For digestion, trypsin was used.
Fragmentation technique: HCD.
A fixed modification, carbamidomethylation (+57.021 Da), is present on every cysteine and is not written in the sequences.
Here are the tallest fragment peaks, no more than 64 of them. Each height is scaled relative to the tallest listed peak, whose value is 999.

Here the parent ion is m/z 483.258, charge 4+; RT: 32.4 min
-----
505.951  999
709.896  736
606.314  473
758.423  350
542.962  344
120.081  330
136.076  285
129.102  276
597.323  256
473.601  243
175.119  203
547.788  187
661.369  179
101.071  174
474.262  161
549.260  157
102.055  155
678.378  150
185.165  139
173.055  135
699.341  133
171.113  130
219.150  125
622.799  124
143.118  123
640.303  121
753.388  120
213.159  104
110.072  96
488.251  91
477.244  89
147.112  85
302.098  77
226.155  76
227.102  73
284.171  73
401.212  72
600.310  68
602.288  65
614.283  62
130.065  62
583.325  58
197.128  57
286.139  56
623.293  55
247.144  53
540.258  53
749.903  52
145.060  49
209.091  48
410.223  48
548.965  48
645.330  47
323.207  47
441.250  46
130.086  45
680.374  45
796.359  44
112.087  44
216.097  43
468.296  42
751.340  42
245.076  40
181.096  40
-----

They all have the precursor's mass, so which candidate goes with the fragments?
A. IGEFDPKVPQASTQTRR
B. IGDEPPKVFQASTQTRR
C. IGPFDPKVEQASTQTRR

IGDEPPKVFQASTQTRR, choice B.

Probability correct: 0.99
Fragment annotation: imm(Q) 101.071, imm(E) 102.055, imm(R-NH3) 112.087, imm(F) 120.081, a2 143.118, internal-GD-CO 145.060, b2 171.113, internal-GD 173.055, y1 175.119, internal-EP-H2O 209.091, internal-VF-CO 219.150, internal-PK 226.155, internal-EP 227.102, internal-DE 245.076, internal-VF 247.144, b3 286.139, internal-GDE 302.098, internal-PPK 323.207, y7^2+ 410.223, y11^3+ 441.250, y12^3+ 473.601, y13^3+ 505.951, y9^2+ 547.788, y14^3+ 548.965, y10^2+ 597.323, y16^3+ 606.314, y5 661.369, y12^2+ 709.896, y13-NH3^2+ 749.903, y13^2+ 758.423